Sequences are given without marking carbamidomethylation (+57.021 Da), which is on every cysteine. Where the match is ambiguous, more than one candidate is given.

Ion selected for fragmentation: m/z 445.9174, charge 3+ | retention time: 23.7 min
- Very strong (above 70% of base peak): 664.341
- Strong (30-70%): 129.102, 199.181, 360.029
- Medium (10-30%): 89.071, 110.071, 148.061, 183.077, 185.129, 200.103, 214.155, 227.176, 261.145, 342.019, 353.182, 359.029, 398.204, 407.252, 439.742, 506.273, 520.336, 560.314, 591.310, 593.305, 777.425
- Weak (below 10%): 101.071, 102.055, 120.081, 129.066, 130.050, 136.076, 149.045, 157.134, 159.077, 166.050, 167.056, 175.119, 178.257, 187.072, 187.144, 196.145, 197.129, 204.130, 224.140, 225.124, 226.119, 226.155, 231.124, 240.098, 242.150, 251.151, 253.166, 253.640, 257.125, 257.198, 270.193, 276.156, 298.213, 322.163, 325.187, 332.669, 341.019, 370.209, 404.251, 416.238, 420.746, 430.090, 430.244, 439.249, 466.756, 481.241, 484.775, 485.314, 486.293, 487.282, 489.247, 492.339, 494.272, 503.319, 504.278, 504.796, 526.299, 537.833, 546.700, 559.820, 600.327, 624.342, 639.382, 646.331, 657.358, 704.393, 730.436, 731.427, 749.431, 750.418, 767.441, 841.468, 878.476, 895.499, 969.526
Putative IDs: {"AQQLQQLKHLE": "99%"}
Modifications: none
Chemical formula: C58H98N18O18
Theoretical neutral mass: 1334.7306 Da
Mass error: -0.2 ppm
Share of listed intensity explained: 24%
Protein: Retinitis pigmentosa 9 protein (RP9, Q8TA86)
Location: 39-49
Species: Homo sapiens
Precursor neutral mass: 1334.730 Da
Termini: one end was not made by the enzyme
Marked peaks: y2 261.145; y1 148.061; y3 398.204; b2-NH3 183.077; b2 200.103; y9-NH3^2+ 560.314; immonium H 110.071; y7-NH3^2+ 439.742; y9-H2O^2+ 559.820; y4 526.299; immonium Q 101.071; y10-NH3^2+ 624.342; y8^2+ 504.796; y1-H2O 130.050; y6 767.441; y5 639.382; immonium E 102.055; int QQL 370.209; y7-H2O^2+ 439.249; y7-NH3 878.476; y6-NH3 750.418; y7 895.499; y6-H2O 749.431

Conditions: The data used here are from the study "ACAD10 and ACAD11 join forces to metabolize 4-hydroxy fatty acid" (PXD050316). Species sampled: Homo sapiens. Conditions of this sample: material: cell lysate affinity pull-down; extract: anti-HA pull-down. Proteins were subjected to digestion with Glu-C. MS instrument: Orbitrap Fusion Lumos | fragmentation: HCD.